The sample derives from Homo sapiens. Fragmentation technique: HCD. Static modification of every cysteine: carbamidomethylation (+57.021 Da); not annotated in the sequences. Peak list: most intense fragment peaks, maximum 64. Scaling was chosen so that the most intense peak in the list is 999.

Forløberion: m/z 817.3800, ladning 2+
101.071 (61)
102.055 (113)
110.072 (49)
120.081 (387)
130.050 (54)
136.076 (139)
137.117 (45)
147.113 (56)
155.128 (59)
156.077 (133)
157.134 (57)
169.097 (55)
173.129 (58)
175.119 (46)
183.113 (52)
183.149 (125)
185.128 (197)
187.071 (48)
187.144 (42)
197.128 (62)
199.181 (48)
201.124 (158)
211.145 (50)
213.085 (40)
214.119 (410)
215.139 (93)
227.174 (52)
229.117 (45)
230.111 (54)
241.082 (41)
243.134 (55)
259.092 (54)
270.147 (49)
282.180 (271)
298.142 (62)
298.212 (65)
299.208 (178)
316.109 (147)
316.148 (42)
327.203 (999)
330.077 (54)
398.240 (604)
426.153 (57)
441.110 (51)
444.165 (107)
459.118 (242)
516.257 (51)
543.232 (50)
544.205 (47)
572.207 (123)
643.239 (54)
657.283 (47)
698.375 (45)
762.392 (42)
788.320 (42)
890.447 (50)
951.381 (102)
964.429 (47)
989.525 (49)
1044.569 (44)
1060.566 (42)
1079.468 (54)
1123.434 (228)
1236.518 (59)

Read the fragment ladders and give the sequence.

Taking the precursor at m/z 817.3800 with its charge of 2+, we get a neutral mass of 1632.745 Da.

Stepping through the y ions from the C-terminus, beginning from water plus a proton (19.018):
y1 156.077: +137.059 = H
y2 316.109: +160.032 = C(+57.02)
y3 444.165: +128.056 = Q
y4 543.232: +99.067 = V
y5 657.283: +114.051 = N
y6 788.320: +131.037 = M
y7 951.381: +163.061 = Y
y9 1123.434: +172.053 = possibly D + G (order not shown)
y10 1236.518: +113.084 = L/I
Spacing between the final y ion and MH+: 397.23 = residues not identified by this step

With a proton (1.007) as the starting point, the b ladder from the N-terminus reads:
b2 214.119: +213.112 = possibly G + R, or N + V (order not shown)
b3 327.203: +113.084 = L/I
b4 398.240: +71.037 = A

Partial sequence: [gap 213.112]LAL[gap 172.053]YMNVQCH. Each L may be isoleucine.

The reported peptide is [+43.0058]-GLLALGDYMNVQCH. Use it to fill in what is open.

Gap 213.112 -> [+43.0058]-GL (213.111)
Gap 172.053 -> GD (172.048)
Peptide mass: 1632.739 Da (calculated).

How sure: very high, 99%
Peak labels: imm(Q) at 101.071, imm(H) at 110.072, imm(Y) at 136.076, y1 at 156.077, internal-LA-CO at 157.134, internal-LA at 185.128, internal-LL-CO at 199.181, b2 at 214.119, internal-LL at 227.174, internal-LLA at 298.212, a3 at 299.208, y2 at 316.109, b3 at 327.203, b4 at 398.240, y3-H2O at 426.153, y3 at 444.165, y4 at 543.232, y5 at 657.283, y6 at 788.320, y7 at 951.381, y9 at 1123.434, y10 at 1236.518